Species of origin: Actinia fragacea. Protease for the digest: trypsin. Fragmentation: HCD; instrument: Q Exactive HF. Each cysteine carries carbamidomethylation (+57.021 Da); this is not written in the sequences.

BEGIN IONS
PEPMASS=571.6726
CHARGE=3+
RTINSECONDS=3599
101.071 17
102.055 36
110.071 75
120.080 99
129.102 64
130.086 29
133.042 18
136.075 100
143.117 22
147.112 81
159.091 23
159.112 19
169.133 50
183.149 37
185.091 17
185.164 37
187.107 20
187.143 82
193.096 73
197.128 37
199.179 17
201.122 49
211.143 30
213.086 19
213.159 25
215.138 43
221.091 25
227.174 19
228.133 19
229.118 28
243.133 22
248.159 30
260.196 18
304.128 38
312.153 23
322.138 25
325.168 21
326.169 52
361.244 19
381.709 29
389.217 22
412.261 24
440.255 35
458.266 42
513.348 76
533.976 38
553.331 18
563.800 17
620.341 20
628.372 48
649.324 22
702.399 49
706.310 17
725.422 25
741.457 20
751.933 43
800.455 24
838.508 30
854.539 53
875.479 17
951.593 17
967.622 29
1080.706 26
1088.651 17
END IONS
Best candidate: LPVDSLHILNHLLTK
Estimated confidence: 0.99
Monoisotopic mass: 1711.9985 Da | Mass error: -1.5 ppm | Backbone bonds with an ion: 11 of 14 | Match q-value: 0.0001 | Source protein: mRNA m(6)A methyltransferase (LOC116297498, A0A6P8I229) | Neutral mass: 1711.996 Da | Peptide ends: one end was not made by the enzyme
Ion assignments: [(110.071, "imm. H"), (129.102, "y1-H2O"), (130.086, "y1-NH3"), (147.112, "y1"), (183.149, "a2"), (211.143, "b2"), (248.159, "y2"), (312.153, "internal-PVD"), (361.244, "y3"), (381.709, "b7 2+"), (533.976, "y14 3+"), (620.341, "b11 2+"), (649.324, "internal-PVDSLH"), (702.399, "y12 2+"), (725.422, "y6"), (751.933, "y13 2+"), (800.455, "y14 2+"), (838.508, "y7"), (951.593, "y8"), (1088.651, "y9")]